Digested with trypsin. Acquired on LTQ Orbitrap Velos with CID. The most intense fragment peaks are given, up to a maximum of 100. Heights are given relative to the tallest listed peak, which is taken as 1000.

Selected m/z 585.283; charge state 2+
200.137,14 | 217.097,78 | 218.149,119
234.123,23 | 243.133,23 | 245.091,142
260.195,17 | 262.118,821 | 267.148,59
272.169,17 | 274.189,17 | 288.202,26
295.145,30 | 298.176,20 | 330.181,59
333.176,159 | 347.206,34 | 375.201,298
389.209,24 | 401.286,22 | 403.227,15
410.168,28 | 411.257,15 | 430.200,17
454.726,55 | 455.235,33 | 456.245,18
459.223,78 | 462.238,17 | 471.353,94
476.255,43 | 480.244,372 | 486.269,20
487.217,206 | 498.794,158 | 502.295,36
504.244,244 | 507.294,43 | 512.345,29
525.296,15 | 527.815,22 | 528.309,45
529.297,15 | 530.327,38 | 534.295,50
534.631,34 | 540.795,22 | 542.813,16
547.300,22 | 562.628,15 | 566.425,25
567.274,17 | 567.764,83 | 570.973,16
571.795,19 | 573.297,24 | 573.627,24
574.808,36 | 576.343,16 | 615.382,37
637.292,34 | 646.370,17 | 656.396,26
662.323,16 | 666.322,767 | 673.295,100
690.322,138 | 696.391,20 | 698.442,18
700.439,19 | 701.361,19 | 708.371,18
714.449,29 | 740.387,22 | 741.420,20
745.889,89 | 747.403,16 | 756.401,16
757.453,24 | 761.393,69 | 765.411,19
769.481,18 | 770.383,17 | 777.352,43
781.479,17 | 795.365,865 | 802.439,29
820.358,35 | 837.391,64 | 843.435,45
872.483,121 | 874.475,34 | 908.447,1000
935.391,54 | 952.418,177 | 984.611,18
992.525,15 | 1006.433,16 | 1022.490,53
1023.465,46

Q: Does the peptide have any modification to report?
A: Nope.

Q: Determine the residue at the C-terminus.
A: That is lysine (K).

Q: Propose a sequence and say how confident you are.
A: FNIEWFDAK
Confidence: confident, 99%
Alternative assignments: none close

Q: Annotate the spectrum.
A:
y_2-H2O 200.137
y_2 218.149
a_2 234.123
internal-IE 243.133
b_2-NH3 245.091
b_2 262.118
y_3 333.176
a_3 347.206
b_3 375.201
y_7^2 454.726
y_4-H2O 462.238
y_4 480.244
b_4-NH3 487.217
b_4 504.244
a_5 662.323
y_5 666.322
b_5-NH3 673.295
b_5 690.322
y_6-H2O 777.352
y_6 795.365
b_6-NH3 820.358
b_6 837.391
y_7 908.447
b_7-NH3 935.391
b_7 952.418
b_8-NH3 1006.433
y_8 1022.490

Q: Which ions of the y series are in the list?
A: y2, y3, y4, y5, y6, y7 and y8.